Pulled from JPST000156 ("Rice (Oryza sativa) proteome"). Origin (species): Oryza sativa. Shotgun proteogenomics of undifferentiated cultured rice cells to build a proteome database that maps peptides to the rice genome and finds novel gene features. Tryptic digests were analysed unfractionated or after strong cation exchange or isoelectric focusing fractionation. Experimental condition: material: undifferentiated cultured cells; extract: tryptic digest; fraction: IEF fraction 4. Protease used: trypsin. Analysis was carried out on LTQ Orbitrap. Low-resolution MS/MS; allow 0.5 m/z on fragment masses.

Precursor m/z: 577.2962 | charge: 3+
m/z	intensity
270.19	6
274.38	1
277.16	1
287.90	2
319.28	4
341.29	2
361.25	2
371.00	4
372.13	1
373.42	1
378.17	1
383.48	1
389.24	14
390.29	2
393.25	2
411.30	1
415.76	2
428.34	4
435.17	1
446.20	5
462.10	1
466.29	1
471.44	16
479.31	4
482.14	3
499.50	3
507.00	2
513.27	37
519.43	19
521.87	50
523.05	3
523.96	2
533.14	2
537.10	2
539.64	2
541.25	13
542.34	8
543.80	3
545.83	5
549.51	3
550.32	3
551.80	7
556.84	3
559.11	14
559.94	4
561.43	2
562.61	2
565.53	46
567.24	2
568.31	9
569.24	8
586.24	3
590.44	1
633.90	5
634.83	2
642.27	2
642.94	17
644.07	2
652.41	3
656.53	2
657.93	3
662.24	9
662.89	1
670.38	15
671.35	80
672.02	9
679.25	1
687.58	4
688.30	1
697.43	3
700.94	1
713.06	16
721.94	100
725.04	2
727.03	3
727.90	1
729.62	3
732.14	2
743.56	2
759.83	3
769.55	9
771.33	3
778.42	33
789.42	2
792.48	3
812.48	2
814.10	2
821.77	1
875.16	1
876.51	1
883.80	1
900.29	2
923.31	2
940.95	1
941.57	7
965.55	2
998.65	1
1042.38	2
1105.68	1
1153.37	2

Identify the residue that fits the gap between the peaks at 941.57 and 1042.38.
The distance between the peaks is 100.81, which fits the residue mass of threonine (T), 101.05.

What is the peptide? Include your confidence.
1. SSLTGLETPTSSHIGSR - 0.99

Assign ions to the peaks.
270.19 -> b3-H2O+, 319.28 -> y3+, 389.24 -> b4+, 390.29 -> b4+ isotope, 446.20 -> b5+, 471.44 -> y9++, 519.43 -> y15+++, 521.87 -> y10++, 541.25 -> b6-H2O+, 559.11 -> b6+, 559.94 -> b6+ isotope, 586.24 -> y11++, 642.94 -> y12++, 656.53 -> y6+, 662.24 -> y13-H2O++, 670.38 -> b7-H2O+, 671.35 -> y13++, 713.06 -> y14-H2O++, 721.94 -> y14++, 743.56 -> y7+, 769.55 -> b16-H2O++ or y15-H2O++, 778.42 -> y15++ or b16++, 941.57 -> y9+, 1042.38 -> y10+